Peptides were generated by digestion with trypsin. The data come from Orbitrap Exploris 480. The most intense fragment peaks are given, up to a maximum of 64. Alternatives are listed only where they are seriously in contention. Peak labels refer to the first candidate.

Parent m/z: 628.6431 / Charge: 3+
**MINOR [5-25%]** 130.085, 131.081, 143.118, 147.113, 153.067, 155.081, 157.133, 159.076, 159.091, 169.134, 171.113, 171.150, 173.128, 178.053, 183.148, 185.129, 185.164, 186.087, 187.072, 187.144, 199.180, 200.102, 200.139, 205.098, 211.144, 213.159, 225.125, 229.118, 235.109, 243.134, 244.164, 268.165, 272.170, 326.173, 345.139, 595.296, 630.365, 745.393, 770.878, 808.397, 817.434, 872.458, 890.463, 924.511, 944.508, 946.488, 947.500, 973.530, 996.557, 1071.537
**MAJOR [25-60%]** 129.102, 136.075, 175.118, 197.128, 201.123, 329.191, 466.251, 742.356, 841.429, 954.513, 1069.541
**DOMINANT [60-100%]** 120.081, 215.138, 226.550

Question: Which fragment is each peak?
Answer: 120.081 [imm(F)], 175.118 [y1], 215.138 [a2], 225.125 [b2-H2O], 243.134 [b2], 326.173 [b3-H2O], 329.191 [y3], 345.139 [int. TGGE], 466.251 [y4], 595.296 [y5], 742.356 [y6], 770.878 [y14(2+)], 841.429 [y7], 954.513 [y8], 1069.541 [y9]

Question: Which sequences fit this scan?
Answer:
  ELTGGEDIDIVFEHPGR [almost certain]

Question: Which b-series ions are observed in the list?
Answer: b2.

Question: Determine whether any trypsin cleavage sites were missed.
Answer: No missed sites.